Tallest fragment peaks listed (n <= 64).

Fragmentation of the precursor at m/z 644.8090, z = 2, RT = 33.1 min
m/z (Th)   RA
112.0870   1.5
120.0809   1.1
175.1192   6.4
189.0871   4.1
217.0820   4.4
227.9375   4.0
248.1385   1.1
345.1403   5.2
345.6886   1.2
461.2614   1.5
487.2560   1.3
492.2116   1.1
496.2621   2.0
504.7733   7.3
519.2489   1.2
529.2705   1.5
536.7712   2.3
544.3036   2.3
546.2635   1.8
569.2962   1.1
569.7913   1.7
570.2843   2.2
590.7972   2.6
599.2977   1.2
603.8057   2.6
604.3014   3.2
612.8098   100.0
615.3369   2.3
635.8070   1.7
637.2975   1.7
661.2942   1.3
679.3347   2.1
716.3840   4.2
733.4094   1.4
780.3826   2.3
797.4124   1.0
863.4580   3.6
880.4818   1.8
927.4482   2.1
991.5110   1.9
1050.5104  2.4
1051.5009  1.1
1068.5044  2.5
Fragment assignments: 175.1192 is y1, 797.4124 is y6, 536.7712 is y8^2, 217.0820 is b2, 345.1403 is b3, 492.2116 is b4, 461.2614 is y3-17, 679.3347 is y5-17, 733.4094 is y6-64, 780.3826 is y6-17, 880.4818 is y7-64, 927.4482 is y7-17, 504.7733 is y8-64^2, 189.0871 is a2, 612.8098 is precursor-64^2, 635.8070 is precursor-18^2, 112.0870 is imm. R-17, 120.0809 is imm. F
Suggested sequence: SEQFTAM[+15.9949]FRR (75%)

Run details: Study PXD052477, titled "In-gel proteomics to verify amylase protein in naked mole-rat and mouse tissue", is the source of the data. Species listed for the study: Mus musculus and Heterocephalus glaber. Proteins were cut into peptides with trypsin. The instrument was Orbitrap Exploris 480, and the fragmentation method was HCD.